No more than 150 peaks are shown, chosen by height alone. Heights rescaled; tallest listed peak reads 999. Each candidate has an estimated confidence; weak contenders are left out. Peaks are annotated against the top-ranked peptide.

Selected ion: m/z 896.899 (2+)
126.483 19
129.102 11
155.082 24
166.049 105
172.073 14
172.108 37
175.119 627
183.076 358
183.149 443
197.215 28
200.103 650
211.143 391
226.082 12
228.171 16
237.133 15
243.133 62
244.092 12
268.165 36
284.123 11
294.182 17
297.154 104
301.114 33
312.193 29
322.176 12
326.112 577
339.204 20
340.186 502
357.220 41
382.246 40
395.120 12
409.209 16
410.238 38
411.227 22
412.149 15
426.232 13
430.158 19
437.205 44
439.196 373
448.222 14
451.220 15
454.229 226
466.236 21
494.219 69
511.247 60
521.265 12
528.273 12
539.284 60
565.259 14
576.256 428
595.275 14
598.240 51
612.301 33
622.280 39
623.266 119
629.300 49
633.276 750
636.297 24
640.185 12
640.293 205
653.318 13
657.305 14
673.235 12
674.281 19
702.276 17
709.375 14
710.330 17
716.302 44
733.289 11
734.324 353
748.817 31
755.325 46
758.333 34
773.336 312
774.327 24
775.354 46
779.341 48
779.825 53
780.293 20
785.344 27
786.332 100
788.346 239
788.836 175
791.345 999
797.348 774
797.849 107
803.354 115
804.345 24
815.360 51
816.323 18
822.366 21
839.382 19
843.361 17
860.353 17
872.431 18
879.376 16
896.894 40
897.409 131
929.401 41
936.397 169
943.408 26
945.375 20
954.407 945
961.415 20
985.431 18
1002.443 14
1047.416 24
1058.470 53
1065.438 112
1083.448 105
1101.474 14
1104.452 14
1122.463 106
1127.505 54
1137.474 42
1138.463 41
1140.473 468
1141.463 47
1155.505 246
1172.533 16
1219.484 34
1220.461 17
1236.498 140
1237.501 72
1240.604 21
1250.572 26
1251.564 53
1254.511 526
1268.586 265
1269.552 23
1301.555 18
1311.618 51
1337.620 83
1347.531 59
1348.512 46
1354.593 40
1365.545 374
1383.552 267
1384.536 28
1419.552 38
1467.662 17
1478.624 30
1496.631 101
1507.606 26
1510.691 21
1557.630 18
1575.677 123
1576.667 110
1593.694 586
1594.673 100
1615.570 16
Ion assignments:
mz,ion
175.119,y1
326.112,y2
439.196,y3
576.256,y4
633.276,y5
734.324,y6
791.345,y7
954.407,y8
1083.448,y9
1140.473,y10
1254.511,y11
1383.552,y12
1496.631,y13
748.817,y13++
1593.694,y14
797.348,y14++
200.103,b2
297.154,b3
410.238,b4
539.284,b5
653.318,b6
839.382,b8
1002.443,b9
1354.593,b13
773.336,y7-H2O
774.327,y7-NH3
936.397,y8-H2O
1065.438,y9-H2O
1122.463,y10-H2O
1236.498,y11-H2O
1365.545,y12-H2O
1478.624,y13-H2O
1575.677,y14-H2O
788.346,y14-H2O++
788.836,y14-NH3++
183.076,b2-NH3
521.265,b5-H2O
636.297,b6-NH3
822.366,b8-NH3
985.431,b9-NH3
172.108,a2
382.246,a4
896.894,precursor++
172.073,int. NG
183.149,int. PL-CO
211.143,int. PL
226.082,int. EN-H2O
243.133,int. LE
244.092,int. EN
301.114,int. ENG
322.176,int. PLE-H2O
339.204,int. QPL
340.186,int. PLE
430.158,int. ENGE
454.229,int. PLEN
511.247,int. PLENG
640.293,int. PLENGE
797.849,y14++ M+1
1237.501,y11-H2O M+1
1576.667,y14-H2O M+1
Candidate: AQPLENGEYGTGHLC[+47.9847]R
ID confidence: 90%
Other contenders: none
PTMs: trioxidation on C15 | Theoretical neutral mass: 1791.7846 Da | Share of listed intensity explained: 79% | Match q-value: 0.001 | From protein: Pyruvate decarboxylase (SMACR_04539, A0A8S8ZR47) | Residues: 400-415 | Observed mass: 1791.783 Da | Residues the ladder does not order: A1-Q2

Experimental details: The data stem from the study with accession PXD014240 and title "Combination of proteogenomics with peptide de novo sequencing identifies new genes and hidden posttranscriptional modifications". The specimen is from Sordaria macrospora. Conditions of this sample: strain: R19027 (wild type); genotype: wild type; genome: PRJNA391581; material: mycelium; time: 7 days; medium: BMM liquid medium; method: trypsin digestion, pH 8. For digestion, trypsin was used.